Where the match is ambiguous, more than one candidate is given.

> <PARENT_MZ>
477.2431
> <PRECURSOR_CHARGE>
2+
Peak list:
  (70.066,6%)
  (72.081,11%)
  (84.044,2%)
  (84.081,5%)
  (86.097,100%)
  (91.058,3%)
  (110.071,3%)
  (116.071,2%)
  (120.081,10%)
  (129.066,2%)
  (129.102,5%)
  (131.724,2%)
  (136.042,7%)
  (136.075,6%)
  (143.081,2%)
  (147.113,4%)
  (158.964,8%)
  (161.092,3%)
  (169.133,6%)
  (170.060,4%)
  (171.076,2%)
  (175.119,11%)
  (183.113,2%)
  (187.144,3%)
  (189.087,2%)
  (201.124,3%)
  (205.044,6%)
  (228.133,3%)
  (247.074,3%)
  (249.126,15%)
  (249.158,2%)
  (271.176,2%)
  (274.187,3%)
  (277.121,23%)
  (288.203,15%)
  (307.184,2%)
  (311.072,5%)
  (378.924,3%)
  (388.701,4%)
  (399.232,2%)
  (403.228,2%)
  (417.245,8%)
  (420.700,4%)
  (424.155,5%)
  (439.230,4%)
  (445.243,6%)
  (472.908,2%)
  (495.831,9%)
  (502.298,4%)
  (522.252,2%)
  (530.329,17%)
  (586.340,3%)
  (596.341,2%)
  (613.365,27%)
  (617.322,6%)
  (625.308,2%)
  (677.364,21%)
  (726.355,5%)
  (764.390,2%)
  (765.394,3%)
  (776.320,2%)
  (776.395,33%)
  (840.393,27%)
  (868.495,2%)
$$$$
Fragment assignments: 175.119 is y1 | 288.203 is y2 | 417.245 is y3 | 530.329 is y4 | 677.364 is y5 | 840.393 is y6 | 420.700 is y6++ | 277.121 is b2 | 424.155 is b3 | 271.176 is y2-NH3 | 399.232 is y3-H2O | 613.365 is y5-CH4SO | 776.395 is y6-CH4SO | 388.701 is y6-CH4SO++ | 249.126 is a2 | 445.243 is precursor-CH4SO++ | 311.072 is internal-M[+31.9898]M[+15.9949] | 84.044 is imm. E-H2O | 86.097 is imm. L/I
Top candidate: LM[+31.9898]M[+15.9949]LEIR
ID confidence: 90%
Other contenders: none close
Molecular formula: C39H72N10O13S2
Precursor error: -0.6 ppm
Share of listed intensity explained: 65%
Backbone bonds with an ion: 6 of 6
Source protein: Archaeal A1A0-type ATP synthase, subunit C (atpC, A0A060HTY0)
Position in protein: 319-325
Protein's organism: Nitrososphaera viennensis
Precursor neutral mass: 952.472 Da

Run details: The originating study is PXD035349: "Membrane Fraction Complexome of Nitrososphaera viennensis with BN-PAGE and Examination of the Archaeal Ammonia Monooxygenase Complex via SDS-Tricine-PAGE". Origin (species): Nitrososphaera viennensis EN76. Conditions of this sample: strain: EN76; material: membrane fraction; medium: freshwater medium with ammonium chloride and pyruvate; setting: continuous bioreactor culture; extract: n-dodecyl-beta-D-maltoside solubilised membrane proteins, gel bands. Enzyme: trypsin. The spectra were recorded on Q Exactive HF. Multiply charged fragments may be listed at their singly charged m/z, since the data were charge-deconvoluted.